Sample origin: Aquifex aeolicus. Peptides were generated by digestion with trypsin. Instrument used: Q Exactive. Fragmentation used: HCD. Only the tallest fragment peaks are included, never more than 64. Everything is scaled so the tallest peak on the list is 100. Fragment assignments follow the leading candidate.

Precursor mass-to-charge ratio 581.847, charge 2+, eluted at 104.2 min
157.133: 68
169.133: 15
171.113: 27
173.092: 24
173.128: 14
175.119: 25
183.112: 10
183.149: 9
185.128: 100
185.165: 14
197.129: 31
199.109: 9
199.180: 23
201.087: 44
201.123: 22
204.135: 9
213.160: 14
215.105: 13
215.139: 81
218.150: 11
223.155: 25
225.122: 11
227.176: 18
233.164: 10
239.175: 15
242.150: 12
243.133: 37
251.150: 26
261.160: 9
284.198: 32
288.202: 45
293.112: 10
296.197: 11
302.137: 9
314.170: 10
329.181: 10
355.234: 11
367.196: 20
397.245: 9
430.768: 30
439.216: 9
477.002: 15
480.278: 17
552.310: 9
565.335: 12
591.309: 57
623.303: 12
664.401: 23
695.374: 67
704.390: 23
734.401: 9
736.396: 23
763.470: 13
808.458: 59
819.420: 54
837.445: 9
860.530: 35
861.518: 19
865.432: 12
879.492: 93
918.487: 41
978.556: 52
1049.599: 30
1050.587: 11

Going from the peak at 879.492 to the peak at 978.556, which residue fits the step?
Observed 99.064, residue mass 99.068, matched to valine (V).

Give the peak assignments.
y3 +GYK = 367.196, y4 +L = 480.278, y6 +SQ = 695.374, y7 +L = 808.458, y8 +A = 879.492, y9 +V = 978.556, y10 +A = 1049.599, b2 +LA = 185.128, b3 +V = 284.198, b4 +A = 355.234, y5-NH3 = 591.309, a2 = 157.133, int(AVA) = 242.150, int(LSQ) = 329.181

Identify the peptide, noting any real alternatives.
#1 LAVALSQLGYK (confident, 99%)

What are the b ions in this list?
b2, b3 and b4.

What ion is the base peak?
m/z 185.128 is due to b2, that is, the first 2 residues (LA), charge 1+.

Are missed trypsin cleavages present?
Zero missed sites.